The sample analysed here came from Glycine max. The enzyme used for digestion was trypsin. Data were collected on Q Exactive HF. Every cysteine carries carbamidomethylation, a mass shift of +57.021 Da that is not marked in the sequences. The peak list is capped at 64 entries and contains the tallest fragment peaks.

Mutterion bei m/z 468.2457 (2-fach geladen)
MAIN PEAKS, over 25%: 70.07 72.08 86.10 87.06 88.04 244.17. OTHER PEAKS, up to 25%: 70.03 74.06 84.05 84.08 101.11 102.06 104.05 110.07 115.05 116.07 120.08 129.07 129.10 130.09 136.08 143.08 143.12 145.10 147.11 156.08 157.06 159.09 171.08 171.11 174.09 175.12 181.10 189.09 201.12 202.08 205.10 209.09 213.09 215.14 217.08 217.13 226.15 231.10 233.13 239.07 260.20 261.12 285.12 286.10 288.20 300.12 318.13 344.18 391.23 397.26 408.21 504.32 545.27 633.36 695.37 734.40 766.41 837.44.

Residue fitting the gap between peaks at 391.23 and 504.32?
A residue mass of 113.08, that of leucine or isoleucine (L/I), matches the observed gap of 113.09.

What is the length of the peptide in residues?
Number of residues: 8.

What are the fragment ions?
147.11 y1 +K, 244.17 y2 +P, 391.23 y3 +F, 504.32 y4 +I, 633.36 y5 +E, 734.40 y6 +T, 202.08 b2 +NS, 129.10 y1-H2O, 130.09 y1-NH3, 226.15 y2-H2O, 285.12 b3-H2O, 286.10 b3-NH3, 87.06 a1, 174.09 a2, 171.08 internal ST-H2O, 189.09 internal ST, 213.09 internal TE-H2O, 231.10 internal TE, 300.12 internal STE-H2O, 318.13 internal STE, 344.18 internal TEI, 70.07 Imm-P, 74.06 Imm-T, 84.05 Imm-E-H2O, 84.08 Imm-K-NH3, 86.10 Imm-L/I, 101.11 Imm-K, 102.06 Imm-E, 120.08 Imm-F

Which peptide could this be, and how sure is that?
NSTEIFPK (0.99)

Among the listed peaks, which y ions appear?
y1, y2, y3, y4, y5 and y6.

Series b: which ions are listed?
b2.

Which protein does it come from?
Bet v I/Major latex protein domain-containing protein (LOC100783267, C6SZA9), residues 26 to 33; the same sequence is also encoded elsewhere (other genes: 1).